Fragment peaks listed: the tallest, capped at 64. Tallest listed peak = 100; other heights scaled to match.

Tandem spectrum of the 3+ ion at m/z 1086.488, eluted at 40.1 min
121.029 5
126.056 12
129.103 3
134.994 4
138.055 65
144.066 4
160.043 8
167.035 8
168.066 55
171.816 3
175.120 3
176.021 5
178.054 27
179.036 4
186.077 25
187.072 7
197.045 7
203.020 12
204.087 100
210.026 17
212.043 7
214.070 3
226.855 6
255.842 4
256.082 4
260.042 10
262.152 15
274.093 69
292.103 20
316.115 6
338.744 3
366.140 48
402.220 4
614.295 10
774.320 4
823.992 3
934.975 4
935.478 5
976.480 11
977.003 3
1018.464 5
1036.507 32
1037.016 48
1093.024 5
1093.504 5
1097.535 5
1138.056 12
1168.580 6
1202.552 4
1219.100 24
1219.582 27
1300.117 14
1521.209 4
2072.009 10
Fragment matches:
ox HexNAc fragment	138.06
ox HexNAc fragment	144.07
ox HexNAc-2H2O	168.07
y1	175.12
ox HexNAc-H2O	186.08
ox HexNAc	204.09
y2	262.15
ox NeuAc-H2O	274.09
ox NeuAc	292.10
ox HexHexNAc	366.14
b3	402.22
b5	614.30
b6	774.32
Y0²⁺	934.98
Y0²⁺ 13C	935.48
Y1²⁺	1036.51
Y1²⁺ 13C	1037.02
b9	1097.54
Y2²⁺	1138.06
b10	1168.58
Y3²⁺	1219.10
Y4²⁺	1300.12
Y1	2072.01
Ranked matches:
1) KLC[Carbamidomethyl]PDC[Carbamidomethyl]PLLAPLN[Glycan:HexNAc3Hex3NeuAc1]DSR selected as M+2 (highly likely)
Molecular formula: C132H219N27O63S2 | Intensity explained: 72% | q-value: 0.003 | From protein: Alpha-2-HS-glycoprotein (AHSG, P12763) | Species: Bos taurus | Order not shown by the fragments: K1-C3, P4-D5, P7-L9, P11-D14

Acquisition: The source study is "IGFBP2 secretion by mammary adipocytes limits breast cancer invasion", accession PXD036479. Sample source (organism): Homo sapiens. Recorded for this sample: material: conditioned medium; extract: GFP-trap immunoprecipitation after DTBP cross-linking. Cleavage enzyme: trypsin. How were the spectra acquired? On Q Exactive HF, using HCD.